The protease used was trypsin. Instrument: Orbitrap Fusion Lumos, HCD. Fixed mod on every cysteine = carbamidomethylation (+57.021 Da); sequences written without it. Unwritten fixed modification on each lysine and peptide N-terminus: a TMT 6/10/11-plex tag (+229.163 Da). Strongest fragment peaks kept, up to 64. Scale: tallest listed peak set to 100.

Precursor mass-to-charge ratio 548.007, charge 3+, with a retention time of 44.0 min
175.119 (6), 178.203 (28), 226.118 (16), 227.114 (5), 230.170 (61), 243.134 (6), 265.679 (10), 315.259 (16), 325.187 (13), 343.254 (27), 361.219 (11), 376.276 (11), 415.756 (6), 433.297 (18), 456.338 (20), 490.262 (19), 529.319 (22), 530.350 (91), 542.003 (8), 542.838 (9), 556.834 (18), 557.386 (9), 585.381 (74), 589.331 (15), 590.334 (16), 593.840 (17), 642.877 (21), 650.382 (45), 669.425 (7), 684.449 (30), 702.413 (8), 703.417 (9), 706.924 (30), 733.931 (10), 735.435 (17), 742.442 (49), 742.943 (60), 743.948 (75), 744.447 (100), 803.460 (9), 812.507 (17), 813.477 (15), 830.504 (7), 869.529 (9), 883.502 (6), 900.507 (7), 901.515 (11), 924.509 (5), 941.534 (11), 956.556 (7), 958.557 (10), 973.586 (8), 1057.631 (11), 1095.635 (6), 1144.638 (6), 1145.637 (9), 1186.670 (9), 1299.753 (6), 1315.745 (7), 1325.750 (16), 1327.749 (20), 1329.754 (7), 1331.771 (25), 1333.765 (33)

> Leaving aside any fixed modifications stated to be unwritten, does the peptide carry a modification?
Modifications to report: none.

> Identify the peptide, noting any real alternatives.
LLEVQGSRPGK (confident)

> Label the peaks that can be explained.
230.170 [whole tag]; 243.134 [int LE]; 265.679 [y3^2+]; 315.259 [a1]; 343.254 [b1]; 376.276 [y1]; 415.756 [y6^2+]; 433.297 [y2]; 456.338 [b2]; 529.319 [y8^2+]; 530.350 [y3]; 542.003 [parent-18^3+]; 556.834 [b8^2+]; 557.386 [a3]; 585.381 [b3]; 593.840 [y9^2+]; 650.382 [y10^2+]; 669.425 [y4-17]; 684.449 [b4]; 812.507 [b5]; 813.477 [y6-17]; 830.504 [y6]; 869.529 [b6]; 941.534 [y7-17]; 956.556 [b7]; 958.557 [y7]; 1057.631 [y8]; 1095.635 [b8-17]; 1186.670 [y9]; 1299.753 [y10]

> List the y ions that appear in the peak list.
y1, y2, y3, y6, y7, y8, y9 and y10.

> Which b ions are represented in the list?
b1, b2, b3, b4, b5, b6, b7 and b8.

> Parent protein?
Serine/threonine-protein phosphatase PP1-alpha catalytic subunit (Ppp1ca, P62137), residues 16 to 26.